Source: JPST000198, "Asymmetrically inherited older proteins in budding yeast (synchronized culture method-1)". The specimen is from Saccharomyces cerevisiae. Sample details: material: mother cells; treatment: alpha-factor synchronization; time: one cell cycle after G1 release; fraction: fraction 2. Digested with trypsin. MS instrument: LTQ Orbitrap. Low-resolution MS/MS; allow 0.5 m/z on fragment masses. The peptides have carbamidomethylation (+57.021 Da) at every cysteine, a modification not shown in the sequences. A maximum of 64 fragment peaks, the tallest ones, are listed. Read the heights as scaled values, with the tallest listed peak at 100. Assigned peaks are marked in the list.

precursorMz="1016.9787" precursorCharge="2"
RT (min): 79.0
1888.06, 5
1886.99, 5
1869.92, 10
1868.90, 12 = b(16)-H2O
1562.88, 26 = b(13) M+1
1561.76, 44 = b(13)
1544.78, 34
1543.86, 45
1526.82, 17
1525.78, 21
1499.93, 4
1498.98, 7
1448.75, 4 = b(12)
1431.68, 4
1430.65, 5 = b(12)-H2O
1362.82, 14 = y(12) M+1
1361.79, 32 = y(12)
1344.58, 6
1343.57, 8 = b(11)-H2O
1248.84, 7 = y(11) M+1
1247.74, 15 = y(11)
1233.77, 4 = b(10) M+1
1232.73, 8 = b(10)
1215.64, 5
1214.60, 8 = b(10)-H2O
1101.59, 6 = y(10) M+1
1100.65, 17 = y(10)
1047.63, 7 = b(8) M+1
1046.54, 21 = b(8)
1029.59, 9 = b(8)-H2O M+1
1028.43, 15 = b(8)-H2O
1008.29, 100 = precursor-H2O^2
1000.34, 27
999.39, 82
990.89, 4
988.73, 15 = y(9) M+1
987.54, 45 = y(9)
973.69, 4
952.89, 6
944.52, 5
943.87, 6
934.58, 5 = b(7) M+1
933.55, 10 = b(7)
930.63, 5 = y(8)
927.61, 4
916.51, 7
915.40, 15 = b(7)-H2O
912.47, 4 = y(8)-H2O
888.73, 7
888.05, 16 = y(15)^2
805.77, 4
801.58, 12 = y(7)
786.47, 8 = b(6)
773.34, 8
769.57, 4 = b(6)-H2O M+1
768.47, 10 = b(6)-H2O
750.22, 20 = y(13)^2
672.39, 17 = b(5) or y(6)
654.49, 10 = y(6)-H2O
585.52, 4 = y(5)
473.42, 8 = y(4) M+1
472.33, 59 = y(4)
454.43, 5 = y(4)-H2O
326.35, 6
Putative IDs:
#1 EEFEHNFIGEESLPLDK (confidence 0.99)
Mods: none
Error: +0.1 ppm
Explained intensity: 66%
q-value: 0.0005
Species: Saccharomyces cerevisiae
Precursor neutral mass: 2031.943 Da
Order taken from the database: F3-E4, E11-S12, P14-K17